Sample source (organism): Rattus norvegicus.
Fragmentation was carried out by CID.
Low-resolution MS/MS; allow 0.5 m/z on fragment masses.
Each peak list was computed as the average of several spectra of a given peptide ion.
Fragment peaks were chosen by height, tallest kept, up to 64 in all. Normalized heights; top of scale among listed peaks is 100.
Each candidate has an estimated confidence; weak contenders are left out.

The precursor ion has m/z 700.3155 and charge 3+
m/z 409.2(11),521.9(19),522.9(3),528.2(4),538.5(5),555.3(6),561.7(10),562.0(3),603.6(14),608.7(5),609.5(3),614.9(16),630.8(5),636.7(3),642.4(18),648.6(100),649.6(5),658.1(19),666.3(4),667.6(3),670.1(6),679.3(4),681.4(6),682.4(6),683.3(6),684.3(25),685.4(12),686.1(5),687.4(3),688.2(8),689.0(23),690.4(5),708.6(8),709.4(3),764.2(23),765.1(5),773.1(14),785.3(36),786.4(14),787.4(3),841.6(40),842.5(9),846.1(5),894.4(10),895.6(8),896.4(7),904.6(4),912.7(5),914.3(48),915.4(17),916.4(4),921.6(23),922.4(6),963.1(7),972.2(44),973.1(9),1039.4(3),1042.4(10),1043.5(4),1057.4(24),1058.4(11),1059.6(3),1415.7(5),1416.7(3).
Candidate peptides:
#1 GVTC(cam)HEPLYKESC(cam)EAYR - near certain
Modified residues: carbamidomethylation on C4 and carbamidomethylation on C13
Chemical formula: C89H135N25O30S2
Theoretical neutral mass: 2097.9248 Da
Intensity explained: 72%
Protein match: Contactin-associated protein 1 (Cntnap1, P97846)
Position in protein: 574-590
Protein's organism: Rattus norvegicus
Residues whose order the peaks leave open: G1-V2, P7-L8, S12-E14, A15-R17
What each peak is:
- 409.2: y3
- 521.9: y8(2+)
- 555.3: b5
- 603.6: y9(2+)
- 614.9: y14(3+)
- 642.4: b16(3+) or y15-H2O(3+)
- 648.6: y15(3+)
- 658.1: b11(2+)
- 666.3: b6-H2O
- 684.3: b6
- 685.4: b6 M+1
- 708.6: y11(2+)
- 773.1: y12(2+)
- 785.3: y6
- 786.4: y6 M+1
- 841.6: y13(2+)
- 894.4: b8
- 895.6: b8 M+1
- 914.3: y7
- 915.4: y7 M+1
- 921.6: y14(2+)
- 972.2: y15(2+)
- 1039.4: b9-H2O
- 1042.4: y8
- 1043.5: y8 M+1
- 1057.4: b9
- 1058.4: b9 M+1
- 1415.7: y11
- 1416.7: y11 M+1